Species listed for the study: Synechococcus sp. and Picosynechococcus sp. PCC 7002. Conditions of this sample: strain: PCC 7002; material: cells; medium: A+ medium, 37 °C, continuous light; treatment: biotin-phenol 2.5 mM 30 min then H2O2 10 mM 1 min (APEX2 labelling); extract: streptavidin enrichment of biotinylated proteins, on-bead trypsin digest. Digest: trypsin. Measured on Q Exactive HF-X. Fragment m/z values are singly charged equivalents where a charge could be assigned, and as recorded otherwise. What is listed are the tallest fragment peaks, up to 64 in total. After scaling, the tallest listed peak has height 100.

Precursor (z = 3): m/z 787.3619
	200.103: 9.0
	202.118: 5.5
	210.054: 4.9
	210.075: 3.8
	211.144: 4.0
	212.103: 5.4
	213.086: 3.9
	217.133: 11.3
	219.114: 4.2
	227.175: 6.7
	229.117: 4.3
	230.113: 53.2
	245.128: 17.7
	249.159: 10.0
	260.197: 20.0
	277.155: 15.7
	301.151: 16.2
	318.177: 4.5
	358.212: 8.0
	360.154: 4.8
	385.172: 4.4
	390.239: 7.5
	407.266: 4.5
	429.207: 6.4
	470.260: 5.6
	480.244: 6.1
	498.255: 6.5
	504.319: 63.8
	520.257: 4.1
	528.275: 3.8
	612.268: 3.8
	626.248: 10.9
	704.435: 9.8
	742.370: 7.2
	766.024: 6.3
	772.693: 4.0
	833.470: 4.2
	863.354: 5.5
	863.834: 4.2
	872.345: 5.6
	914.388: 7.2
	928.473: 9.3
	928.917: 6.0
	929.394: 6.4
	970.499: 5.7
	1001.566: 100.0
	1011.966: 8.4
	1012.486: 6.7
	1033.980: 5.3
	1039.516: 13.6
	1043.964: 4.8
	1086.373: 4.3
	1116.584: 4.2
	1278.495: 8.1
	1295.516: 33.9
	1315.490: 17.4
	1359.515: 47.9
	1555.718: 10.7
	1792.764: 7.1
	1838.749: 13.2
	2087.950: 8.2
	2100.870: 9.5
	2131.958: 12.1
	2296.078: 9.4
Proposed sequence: TQAQVDAM[Oxidation]TPFDPAESLPFIK and a calcium ion in place of two protons (+37.947 Da), position not fixed by the fragments (85%); else another sequence or form (15%)
Source protein: Uroporphyrinogen decarboxylase (hemE, B1XIF6)
Residues: 106-126
Precursor neutral mass: 2359.064 Da
Explained peaks: internal-QA = 200.103; a(2) = 202.118; internal-LP = 211.144; b(2)-H2O = 212.103; b(2)-NH3 = 213.086; internal-PF-CO = 217.133; b(2) = 230.113; internal-PF = 245.128; y(2) = 260.197; b(3) = 301.151; internal-LPF = 358.212; internal-PFD = 360.154; internal-PAES = 385.172; y(3)-NH3 = 390.239; y(3) = 407.266; b(4) = 429.207; internal-PAESL = 498.255; y(4) = 504.319; b(5) = 528.275; y(6) = 704.435; y(7) = 833.470; y(9) = 1001.566; y(10) = 1116.584; b(12)-CH4SO = 1295.516; b(12) = 1359.515; b(17)-CH4SO = 1792.764; b(17)-H2O = 1838.749; b(19) = 2100.870